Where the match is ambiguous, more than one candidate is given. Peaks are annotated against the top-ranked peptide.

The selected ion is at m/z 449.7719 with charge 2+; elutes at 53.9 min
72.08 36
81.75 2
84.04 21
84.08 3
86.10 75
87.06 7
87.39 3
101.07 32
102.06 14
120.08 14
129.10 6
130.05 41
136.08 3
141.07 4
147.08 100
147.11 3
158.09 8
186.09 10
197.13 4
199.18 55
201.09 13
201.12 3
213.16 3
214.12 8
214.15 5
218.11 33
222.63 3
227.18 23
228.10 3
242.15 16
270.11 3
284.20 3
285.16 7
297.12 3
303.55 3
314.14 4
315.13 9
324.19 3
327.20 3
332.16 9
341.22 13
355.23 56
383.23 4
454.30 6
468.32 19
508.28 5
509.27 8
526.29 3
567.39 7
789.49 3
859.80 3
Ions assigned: 72.08 Imm-V; 84.04 Imm-Q-NH3; 86.10 Imm-L/I; 87.06 Imm-N; 101.07 Imm-Q; 130.05 y(1)-NH3; 147.08 y(1); 158.09 int(NA-CO); 186.09 int(NA); 199.18 a(2); 201.09 y(2)-NH3; 213.16 int(LV); 214.12 int(VN); 214.15 int(IQ-CO); 218.11 y(2); 227.18 b(2); 242.15 int(IQ); 285.16 int(VNA); 314.14 y(3)-H2O; 315.13 y(3)-NH3; 327.20 int(LVN); 332.16 y(3); 341.22 int(QLV); 355.23 b(3); 454.30 int(IQLV); 468.32 b(4); 567.39 b(5)
Proposed peptide: LIQLVNAQ (almost certain, 99%)
Modified residues: none
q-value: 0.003
Species: Bos taurus

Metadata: The sample is from Bos taurus. Experimental condition: strain: German Holstein; material: kidney cortex and medulla; medium: total mixed ration, 15% crude protein. For digestion, trypsin was used. Acquisition instrument: Q Exactive HF.